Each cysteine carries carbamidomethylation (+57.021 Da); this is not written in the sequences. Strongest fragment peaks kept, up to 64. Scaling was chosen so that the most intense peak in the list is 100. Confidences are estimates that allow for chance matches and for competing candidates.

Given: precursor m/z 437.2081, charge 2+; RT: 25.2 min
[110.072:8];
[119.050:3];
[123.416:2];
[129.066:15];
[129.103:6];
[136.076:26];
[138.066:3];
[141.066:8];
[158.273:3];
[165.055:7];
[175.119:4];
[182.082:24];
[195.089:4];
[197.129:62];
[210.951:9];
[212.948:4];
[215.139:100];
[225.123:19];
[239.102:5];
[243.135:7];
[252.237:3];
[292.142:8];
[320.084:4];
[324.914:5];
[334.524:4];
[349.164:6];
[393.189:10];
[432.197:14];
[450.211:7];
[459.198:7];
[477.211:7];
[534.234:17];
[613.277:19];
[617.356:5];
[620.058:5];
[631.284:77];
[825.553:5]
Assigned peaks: 182.082 y1 +Y; 239.102 y2 +G; 477.211 y4 +HT; 534.234 y5 +G; 631.284 y6 +P; 243.135 b2 +EL; 459.198 y4-H2O; 613.277 y6-H2O; 225.123 b2-H2O; 215.139 a2; 195.089 int. GH; 292.142 int. PGH; 393.189 int. PGHT; 450.211 int. PGHTG; 110.072 imm H; 136.076 imm Y
Best candidate: ELPGHTGY
Probability: 0.99
PTMs: none
Chemical formula: C39H56N10O13
Precursor mass error: -1.4 ppm
Matched intensity: 66%
Measured neutral mass: 872.402 Da
Order taken from the database: E1-L2, H5-T6

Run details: Sample origin: Homo sapiens. The method of fragmentation was HCD.